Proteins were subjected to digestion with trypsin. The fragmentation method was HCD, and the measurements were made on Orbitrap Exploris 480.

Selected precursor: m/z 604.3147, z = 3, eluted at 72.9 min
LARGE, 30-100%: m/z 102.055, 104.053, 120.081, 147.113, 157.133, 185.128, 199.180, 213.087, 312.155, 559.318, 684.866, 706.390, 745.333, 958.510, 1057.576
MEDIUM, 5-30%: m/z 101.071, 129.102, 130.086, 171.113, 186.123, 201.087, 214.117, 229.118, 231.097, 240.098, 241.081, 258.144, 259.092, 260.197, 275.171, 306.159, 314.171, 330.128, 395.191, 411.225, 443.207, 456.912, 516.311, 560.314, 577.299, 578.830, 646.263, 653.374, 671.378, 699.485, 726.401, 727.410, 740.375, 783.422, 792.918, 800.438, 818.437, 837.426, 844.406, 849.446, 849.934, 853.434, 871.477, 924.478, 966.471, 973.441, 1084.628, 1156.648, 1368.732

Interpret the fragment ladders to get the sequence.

At charge 3+, a precursor m/z of 604.3147 gives a neutral mass of 1809.922 Da.

In the y series, reading runs from the C-terminus and begins at water plus a proton (19.018):
y1 147.113: +128.095 = K
y2 275.171: +128.058 = Q
y4 516.311: +241.140 = perhaps L/I + Q (order unknown)
y5 653.374: +137.063 = H
y6 800.438: +147.064 = F
y7 871.477: +71.039 = A
y8 958.510: +87.033 = S
y9 1057.576: +99.066 = V
y10 1156.648: +99.072 = V
y12 1368.732: +212.084 = perhaps D + P (order unknown)
What is left from the last y ion to MH+: 442.20 = a stretch that the mass alone does not identify

b ladder from the N-terminus, baseline proton = 1.007:
b2 185.128: +184.121 = perhaps A + L/I (order unknown)
b3 314.171: +129.043 = E
b4 443.207: +129.036 = E
b(n) 853.434: +410.227 = a stretch that the mass alone does not identify

These singly charged ions give only part of the sequence: [184.121]EE[212.084]VVSAFH[241.140]QK.

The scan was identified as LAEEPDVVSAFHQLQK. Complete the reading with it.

- LA: calculated 184.121, observed 184.121
- PD: calculated 212.080, observed 212.084
- QL: calculated 241.143, observed 241.140
Peptide mass: 1809.926 Da (calculated).

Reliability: 99%
Fragment annotation:
101.071: Q immonium
102.055: E immonium
120.081: F immonium
129.102: y1-H2O+
130.086: y1-NH3+
147.113: y1+
157.133: a2+
185.128: b2+
201.087: int(AE)
213.087: int(PD)
231.097: int(EE-CO)
241.081: int(EE-H2O)
258.144: y2-NH3+
259.092: int(EE)
275.171: y2+
312.155: int(PDV)
314.171: b3+
330.128: int(AEE)
411.225: int(PDVV)
443.207: b4+
516.311: y4+
578.830: y10++
653.374: y5+
684.866: y12++
740.375: y13-H2O++
783.422: y6-NH3+
800.438: y6+
853.434: b8+
871.477: y7+
958.510: y8+
1057.576: y9+
1156.648: y10+
1368.732: y12+
Likely interfering peptide: KGESEDVVEMFGNQLK [z=3] - b2+ 186.123, y2+ 260.197, y5+ 559.318, b6+ 646.263, y6+ 706.390, b7+ 745.333, y7+ 837.426, b8+ 844.406, y8+ 966.471, b9+ 973.441